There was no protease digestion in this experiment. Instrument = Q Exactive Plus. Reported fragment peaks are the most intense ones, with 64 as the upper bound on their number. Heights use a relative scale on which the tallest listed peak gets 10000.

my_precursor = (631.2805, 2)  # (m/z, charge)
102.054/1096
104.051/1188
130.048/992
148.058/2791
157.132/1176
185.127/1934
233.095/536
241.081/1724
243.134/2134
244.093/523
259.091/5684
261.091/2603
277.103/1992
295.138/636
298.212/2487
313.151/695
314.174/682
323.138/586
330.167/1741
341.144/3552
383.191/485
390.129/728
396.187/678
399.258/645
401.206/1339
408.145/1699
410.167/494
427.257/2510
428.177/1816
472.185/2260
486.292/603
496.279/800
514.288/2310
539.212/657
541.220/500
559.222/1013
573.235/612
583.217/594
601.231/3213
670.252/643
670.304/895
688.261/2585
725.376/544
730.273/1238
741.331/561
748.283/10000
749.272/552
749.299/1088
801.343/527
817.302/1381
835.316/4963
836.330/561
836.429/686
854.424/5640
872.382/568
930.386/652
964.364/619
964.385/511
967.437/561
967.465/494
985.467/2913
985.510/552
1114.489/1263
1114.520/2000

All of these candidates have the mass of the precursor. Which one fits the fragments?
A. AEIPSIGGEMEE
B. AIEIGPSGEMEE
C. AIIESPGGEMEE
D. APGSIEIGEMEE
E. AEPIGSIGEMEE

C: AIIESPGGEMEE.

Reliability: confident
What each peak is: 148.058 -> y1, 277.103 -> y2, 408.145 -> y3, 748.283 -> y7, 835.316 -> y8, 964.364 -> y9, 185.127 -> b2, 298.212 -> b3, 427.257 -> b4, 514.288 -> b5, 725.376 -> b8, 854.424 -> b9, 985.467 -> b10, 1114.520 -> b11, 130.048 -> y1-H2O, 259.091 -> y2-H2O, 390.129 -> y3-H2O, 730.273 -> y7-H2O, 817.302 -> y8-H2O, 496.279 -> b5-H2O, 836.429 -> b9-H2O, 967.465 -> b10-H2O, 157.132 -> a2, 399.258 -> a4, 486.292 -> a5, 233.095 -> internal EM-CO, 243.134 -> internal IE, 244.093 -> internal GGE, 261.091 -> internal EM, 330.167 -> internal IES, 341.144 -> internal PGGE, 472.185 -> internal PGGEM, 601.231 -> internal PGGEME, 102.054 -> immonium E, 104.051 -> immonium M